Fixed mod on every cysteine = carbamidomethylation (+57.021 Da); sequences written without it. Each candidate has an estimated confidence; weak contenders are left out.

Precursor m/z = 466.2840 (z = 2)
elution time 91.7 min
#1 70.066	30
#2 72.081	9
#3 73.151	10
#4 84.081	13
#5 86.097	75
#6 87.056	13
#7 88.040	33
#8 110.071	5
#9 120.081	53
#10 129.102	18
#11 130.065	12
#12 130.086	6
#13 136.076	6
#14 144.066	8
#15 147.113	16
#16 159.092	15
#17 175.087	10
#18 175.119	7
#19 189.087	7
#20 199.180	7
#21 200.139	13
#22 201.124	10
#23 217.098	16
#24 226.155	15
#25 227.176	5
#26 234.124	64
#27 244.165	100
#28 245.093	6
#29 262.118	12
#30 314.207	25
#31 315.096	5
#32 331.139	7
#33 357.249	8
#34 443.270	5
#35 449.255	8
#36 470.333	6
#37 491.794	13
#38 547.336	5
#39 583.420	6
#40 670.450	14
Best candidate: NFSLLIPK
Est. probability: 0.99
Other contenders: nothing close
PTMs: none | Chemical formula: C45H74N10O11 | Precursor error: -0.4 ppm | Cleavages seen: 6 of 7 | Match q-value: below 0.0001 | Neutral mass: 930.553 Da | Residues the ladder does not order: N1-F2
What each peak is: imm. P (70.066), imm. K-NH3 (84.081), imm. L/I (86.097), a1 (87.056), imm. F (120.081), y1-H2O (129.102), y1-NH3 (130.086), y1 (147.113), internal LL-CO (199.180), internal SL (201.124), y2-H2O (226.155), internal LL (227.176), a2 (234.124), y2 (244.165), b2-NH3 (245.093), b2 (262.118), internal SLL (314.207), b3-H2O (331.139), y3 (357.249), y4 (470.333), y5 (583.420), y6 (670.450)

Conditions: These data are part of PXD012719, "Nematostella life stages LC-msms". Sample organism: Nematostella vectensis. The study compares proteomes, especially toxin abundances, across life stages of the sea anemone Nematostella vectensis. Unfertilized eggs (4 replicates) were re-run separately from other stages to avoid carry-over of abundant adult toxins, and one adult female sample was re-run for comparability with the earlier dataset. Digestion enzyme: trypsin. Spectra from Q Exactive, fragmentation method HCD.